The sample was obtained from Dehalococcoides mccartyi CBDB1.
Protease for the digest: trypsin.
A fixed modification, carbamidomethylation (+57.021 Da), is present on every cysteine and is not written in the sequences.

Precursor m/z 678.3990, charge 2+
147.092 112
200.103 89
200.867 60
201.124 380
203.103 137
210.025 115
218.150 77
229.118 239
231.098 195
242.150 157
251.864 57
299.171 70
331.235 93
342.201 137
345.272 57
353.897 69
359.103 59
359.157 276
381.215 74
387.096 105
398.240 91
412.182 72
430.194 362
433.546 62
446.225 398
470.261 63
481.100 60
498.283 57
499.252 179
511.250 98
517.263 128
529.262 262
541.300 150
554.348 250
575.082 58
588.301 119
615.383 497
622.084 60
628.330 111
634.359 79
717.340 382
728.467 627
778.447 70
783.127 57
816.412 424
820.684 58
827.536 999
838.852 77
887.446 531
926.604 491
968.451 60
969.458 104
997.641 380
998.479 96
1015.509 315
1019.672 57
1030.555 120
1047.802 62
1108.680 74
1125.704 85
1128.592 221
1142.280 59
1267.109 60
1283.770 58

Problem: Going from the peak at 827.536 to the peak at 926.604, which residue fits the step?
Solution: A residue mass of 99.068, that of valine (V), matches the observed gap of 99.068.

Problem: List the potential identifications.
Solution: TEQAVVIGNLIAK
How sure: 99%
Other possibilities: none in contention

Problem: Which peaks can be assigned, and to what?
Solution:
200.103 → QA internal
201.124 → y2-17
203.103 → a2
218.150 → y2
231.098 → b2
299.171 → QAV internal
331.235 → y3
359.157 → b3
398.240 → QAVV internal
412.182 → b4-18
430.194 → b4
511.250 → b5-18
529.262 → b5
615.383 → y6
628.330 → b6
728.467 → y7
827.536 → y8
926.604 → y9
997.641 → y10
1108.680 → y11-17
1125.704 → y11
Likely interfering peptide: DILQAVEAAPSDK (2+), giving b2 229.118, b3 342.201, y4 446.225, b4 470.261, y5 517.263, b5 541.300, y6 588.301, y7 717.340, y8 816.412, y9 887.446, y10 1015.509, y11 1128.592